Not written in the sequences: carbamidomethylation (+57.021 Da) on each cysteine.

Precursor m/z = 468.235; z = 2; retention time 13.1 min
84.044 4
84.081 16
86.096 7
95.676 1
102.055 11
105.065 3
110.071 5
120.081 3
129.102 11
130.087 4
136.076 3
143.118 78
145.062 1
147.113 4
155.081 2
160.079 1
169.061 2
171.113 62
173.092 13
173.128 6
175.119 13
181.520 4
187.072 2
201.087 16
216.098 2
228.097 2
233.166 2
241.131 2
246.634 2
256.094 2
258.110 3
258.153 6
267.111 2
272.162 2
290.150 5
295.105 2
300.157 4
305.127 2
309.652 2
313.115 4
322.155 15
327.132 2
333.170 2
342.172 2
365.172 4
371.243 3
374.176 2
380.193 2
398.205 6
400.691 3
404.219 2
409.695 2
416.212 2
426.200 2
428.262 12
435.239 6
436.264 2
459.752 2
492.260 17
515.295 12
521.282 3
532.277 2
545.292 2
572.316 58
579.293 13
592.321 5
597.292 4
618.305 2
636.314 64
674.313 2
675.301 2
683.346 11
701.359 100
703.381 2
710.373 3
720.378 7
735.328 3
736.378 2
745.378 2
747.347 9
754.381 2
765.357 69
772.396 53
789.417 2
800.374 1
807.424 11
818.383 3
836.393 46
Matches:
1. VAEGSGIM[Oxidation]R	firm, 99%
Elemental formula: C37H66N12O14S; Share of listed intensity explained: 80%; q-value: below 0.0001; Taxon: Toxoplasma gondii; Precursor neutral mass: 934.455 Da; Residues the ladder does not order: none
Assignments:
* 701.36 = y7-CH4SO
* 143.12 = a2
* 765.36 = y7
* 636.31 = y6
* 171.11 = b2
* 572.32 = y6-CH4SO
* 772.40 = y8-CH4SO
* 836.39 = y8
* 492.26 = y4
* 201.09 = internal AE
* 322.16 = y2
* 175.12 = y1
* 173.09 = internal AE-CO
* 579.29 = y5
* 428.26 = y4-CH4SO
* 515.30 = y5-CH4SO
* 102.06 = imm. E
* 747.35 = y7-H2O
* 86.10 = imm. L/I
* 435.24 = y3
* 290.15 = y5²⁺
* 84.04 = imm. E-H2O
* 300.16 = b3
* 818.38 = y8-H2O
* 258.11 = internal AEG
* 371.24 = y3-CH4SO
* 618.31 = y6-H2O
* 169.06 = internal EG-H2O
* 426.20 = b5-H2O
* 305.13 = y2-NH3
* 187.07 = internal EG
* 246.63 = y4²⁺
* 309.65 = y6-H2O²⁺
* 272.16 = a3
* 374.18 = y7-H2O²⁺
* 409.70 = y8-H2O²⁺
* 145.06 = internal GS

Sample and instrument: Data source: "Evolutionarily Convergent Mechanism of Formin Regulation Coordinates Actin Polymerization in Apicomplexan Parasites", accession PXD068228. In terms of species, the sample is from Toxoplasma gondii ME49. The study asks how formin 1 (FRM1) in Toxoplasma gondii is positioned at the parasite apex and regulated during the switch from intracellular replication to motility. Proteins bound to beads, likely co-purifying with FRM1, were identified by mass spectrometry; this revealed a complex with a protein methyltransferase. Sample conditions: strain: ME49; extract: in-gel tryptic digest. The proteins were cleaved with trypsin. These spectra were measured on Orbitrap Eclipse.